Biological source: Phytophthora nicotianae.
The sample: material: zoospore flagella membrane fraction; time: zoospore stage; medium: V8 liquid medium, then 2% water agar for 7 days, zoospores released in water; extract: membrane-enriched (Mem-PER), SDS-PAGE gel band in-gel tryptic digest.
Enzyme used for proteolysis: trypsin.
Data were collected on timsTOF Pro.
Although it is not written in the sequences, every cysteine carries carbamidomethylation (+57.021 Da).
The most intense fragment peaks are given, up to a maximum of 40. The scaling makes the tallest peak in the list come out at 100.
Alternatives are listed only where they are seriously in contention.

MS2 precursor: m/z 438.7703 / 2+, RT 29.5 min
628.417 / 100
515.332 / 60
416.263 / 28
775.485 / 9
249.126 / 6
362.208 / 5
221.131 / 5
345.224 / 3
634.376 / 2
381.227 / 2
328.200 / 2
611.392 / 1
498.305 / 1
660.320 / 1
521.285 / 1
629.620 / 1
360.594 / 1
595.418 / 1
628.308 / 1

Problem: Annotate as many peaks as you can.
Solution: 345.224 [y3] | 416.263 [y4] | 515.332 [y5] | 628.417 [y6] | 775.485 [y7] | 249.126 [b2] | 362.208 [b3] | 328.200 [y3-NH3] | 498.305 [y5-NH3] | 611.392 [y6-NH3] | 221.131 [a2]

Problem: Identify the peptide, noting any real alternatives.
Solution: TFLVALGR
P(correct): 99%
Lower-ranked matches: none in contention

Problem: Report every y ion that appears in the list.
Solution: y3, y4, y5, y6 and y7.

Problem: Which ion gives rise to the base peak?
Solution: Identity of m/z 628.417: y6 - the last 6 residues (LVALGR), charge 1+.

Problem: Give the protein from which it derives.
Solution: EF-hand domain-containing protein (L914_10993, W2N6S7), residues 342 to 349; number of other genes with the same peptide: 1.

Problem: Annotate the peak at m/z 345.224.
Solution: m/z 345.224 represents y3, namely the last 3 residues (LGR), charge 1+.